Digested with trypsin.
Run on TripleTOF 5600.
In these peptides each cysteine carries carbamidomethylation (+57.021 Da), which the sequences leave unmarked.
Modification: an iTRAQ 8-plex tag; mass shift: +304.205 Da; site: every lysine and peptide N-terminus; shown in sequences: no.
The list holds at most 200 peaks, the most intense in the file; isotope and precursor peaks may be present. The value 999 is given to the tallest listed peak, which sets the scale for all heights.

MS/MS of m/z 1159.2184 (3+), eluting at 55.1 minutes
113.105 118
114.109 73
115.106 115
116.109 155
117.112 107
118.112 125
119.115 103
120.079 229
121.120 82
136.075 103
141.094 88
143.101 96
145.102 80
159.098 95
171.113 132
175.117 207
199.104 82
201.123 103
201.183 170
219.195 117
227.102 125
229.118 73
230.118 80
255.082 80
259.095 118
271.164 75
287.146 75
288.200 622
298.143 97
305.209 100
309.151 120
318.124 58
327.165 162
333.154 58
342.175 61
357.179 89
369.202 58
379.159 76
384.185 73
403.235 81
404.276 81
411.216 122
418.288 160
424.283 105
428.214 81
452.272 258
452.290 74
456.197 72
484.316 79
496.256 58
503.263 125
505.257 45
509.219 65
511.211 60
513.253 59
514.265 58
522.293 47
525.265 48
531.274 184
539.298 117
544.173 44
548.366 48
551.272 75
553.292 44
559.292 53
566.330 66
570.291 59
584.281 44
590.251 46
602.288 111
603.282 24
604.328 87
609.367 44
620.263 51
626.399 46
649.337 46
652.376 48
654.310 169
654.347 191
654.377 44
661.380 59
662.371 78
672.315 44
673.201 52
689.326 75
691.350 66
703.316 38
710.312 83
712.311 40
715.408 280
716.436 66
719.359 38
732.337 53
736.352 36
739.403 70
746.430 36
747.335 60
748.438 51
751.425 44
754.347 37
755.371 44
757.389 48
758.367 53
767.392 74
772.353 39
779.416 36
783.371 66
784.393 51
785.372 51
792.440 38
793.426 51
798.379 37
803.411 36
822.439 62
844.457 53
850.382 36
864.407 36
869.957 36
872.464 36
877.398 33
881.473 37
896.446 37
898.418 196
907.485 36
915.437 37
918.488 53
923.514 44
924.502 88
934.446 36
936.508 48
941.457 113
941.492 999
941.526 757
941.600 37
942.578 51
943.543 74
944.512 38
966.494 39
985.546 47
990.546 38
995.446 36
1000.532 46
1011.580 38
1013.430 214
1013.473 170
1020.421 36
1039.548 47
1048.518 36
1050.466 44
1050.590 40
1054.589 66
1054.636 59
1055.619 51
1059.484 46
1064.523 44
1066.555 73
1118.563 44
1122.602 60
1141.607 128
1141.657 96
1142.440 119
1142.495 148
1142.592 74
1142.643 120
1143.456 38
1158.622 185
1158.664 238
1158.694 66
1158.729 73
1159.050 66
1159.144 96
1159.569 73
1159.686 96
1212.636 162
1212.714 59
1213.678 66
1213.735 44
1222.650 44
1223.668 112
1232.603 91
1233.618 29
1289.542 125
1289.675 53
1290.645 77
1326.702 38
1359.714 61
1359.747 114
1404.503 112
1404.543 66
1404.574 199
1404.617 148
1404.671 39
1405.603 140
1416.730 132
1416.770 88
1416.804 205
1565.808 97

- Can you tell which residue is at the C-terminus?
  R, that is, arginine.

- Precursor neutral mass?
  Mass (neutral) 3474.633 Da, computed as (m/z − 1.00728) × 3.

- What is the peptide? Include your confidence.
  FSDEDDEFDLDTPTQGFASIPEAIQDIR (prob. 99%)

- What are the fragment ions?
  941.492 y8; 288.200 y2; 715.408 y6; 1013.430 b6; 175.117 y1; 1404.574 b9; 898.418 b5; 654.347 b3; 654.310 internal-PEAIQD; 327.165 internal-PTQ; 1212.636 y11; 116.109 tag reporter; 1142.495 b7; 1416.730 y13; 1141.607 y10; 118.112 tag reporter; 1289.542 b8; 309.151 internal-PTQ-18; 113.105 tag reporter; 115.106 tag reporter; 602.288 internal-PTQGFA; 117.112 tag reporter; 424.283 a1; 119.115 tag reporter; 305.209 whole tag; 121.120 tag reporter; 428.214 internal-TPTQ; 403.235 y3; 452.290 b1; 114.109 tag reporter; 384.185 internal-PTQG; 783.371 b4; 1054.589 y9; 1359.714 y12; 333.154 internal-QGF; 514.265 y4-17; 844.457 y7

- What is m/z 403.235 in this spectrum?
  The ion observed at m/z 403.235 is y3. It represents the last 3 residues (DIR), charge 1+.

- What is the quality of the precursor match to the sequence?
  Compared with the calculated m/z (1159.2159), the error amounts to +2.2 ppm.

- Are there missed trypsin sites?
  No.

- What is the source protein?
  GTP cyclohydrolase II (Ahy_B04g068952, A0A444ZB79), residues 85 to 112; it is shared, with other genes numbering 2.